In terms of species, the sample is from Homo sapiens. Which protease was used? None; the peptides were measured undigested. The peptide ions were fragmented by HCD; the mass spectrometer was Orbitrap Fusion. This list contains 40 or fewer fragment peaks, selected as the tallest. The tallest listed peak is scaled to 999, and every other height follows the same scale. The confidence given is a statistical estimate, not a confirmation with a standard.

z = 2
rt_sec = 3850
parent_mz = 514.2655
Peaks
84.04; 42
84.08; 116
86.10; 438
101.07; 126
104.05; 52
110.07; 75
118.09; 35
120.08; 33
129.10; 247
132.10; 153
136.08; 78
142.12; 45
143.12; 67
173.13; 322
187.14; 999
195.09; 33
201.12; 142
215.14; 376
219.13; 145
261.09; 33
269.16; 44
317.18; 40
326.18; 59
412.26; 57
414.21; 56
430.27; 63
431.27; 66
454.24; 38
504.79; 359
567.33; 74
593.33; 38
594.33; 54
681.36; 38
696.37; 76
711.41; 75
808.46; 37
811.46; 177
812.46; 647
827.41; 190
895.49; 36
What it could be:
#1 SLMELQGHI (firm)
Modifications: none
Calculated mass: 1026.5168 Da
Mass error: -0.4 ppm
From protein: Nuclear pore complex protein Nup205 (NUP205, Q92621)
Position in protein: 1700-1708
Taxon: Homo sapiens
Precursor neutral mass: 1026.516 Da
Interpreted peaks: 86.10 -> imm L/I, 173.13 -> a2, 827.41 -> y7, 132.10 -> y1, 201.12 -> b2, 101.07 -> imm Q, 696.37 -> y6, 110.07 -> imm H, 567.33 -> y5, 326.18 -> y3, 414.21 -> y7 2+, 104.05 -> imm M, 269.16 -> y2, 84.04 -> imm E-H2O, 454.24 -> y4